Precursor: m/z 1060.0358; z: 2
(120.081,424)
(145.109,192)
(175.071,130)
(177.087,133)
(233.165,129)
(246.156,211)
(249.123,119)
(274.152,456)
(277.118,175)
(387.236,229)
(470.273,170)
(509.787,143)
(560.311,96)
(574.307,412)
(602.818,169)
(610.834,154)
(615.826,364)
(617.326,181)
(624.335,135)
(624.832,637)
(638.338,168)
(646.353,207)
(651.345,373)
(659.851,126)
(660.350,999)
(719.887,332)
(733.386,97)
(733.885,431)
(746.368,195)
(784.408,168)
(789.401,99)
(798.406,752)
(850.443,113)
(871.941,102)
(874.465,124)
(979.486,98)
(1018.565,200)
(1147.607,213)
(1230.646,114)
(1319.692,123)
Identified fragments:
- y2, 177.087
- b1, 274.152
- b2, 387.236
- b4, 617.326
- b5, 746.368
- b6, 1018.565
- b7, 1147.607
- b8^2, 624.832
- b9, 1319.692
- b9^2, 660.350
- b10^2, 733.885
- b11^2, 798.406
- b12^2, 871.941
- b3-18, 470.273
- b8-18, 1230.646
- b8-18^2, 615.826
- b9-18^2, 651.345
- b11-18^2, 789.401
- a1, 246.156
- internal SS, 175.071
- internal FE-28, 249.123
- internal FE, 277.118
- immonium F, 120.081
- cleaved tag, 145.109
Peptide call: [iTRAQ4plex]-ELTEEK[iTRAQ4plex]ETAFEFLSSA - very high
Chemical formula: C89[13C]6H147N19[15N]2O33 | Monoisotopic mass: 2118.0612 Da | Precursor error: -2.0 ppm | Intensity explained: 72% | Order not fixed by the main ion series: T3-E4, L13-S14, S15-A16

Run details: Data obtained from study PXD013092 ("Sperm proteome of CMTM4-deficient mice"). The sample is from Mus musculus. The sample: material: sperm; itraq mix: Cmtm4 knockout and wild type. The protease used was trypsin. The measurements were made on Q Exactive.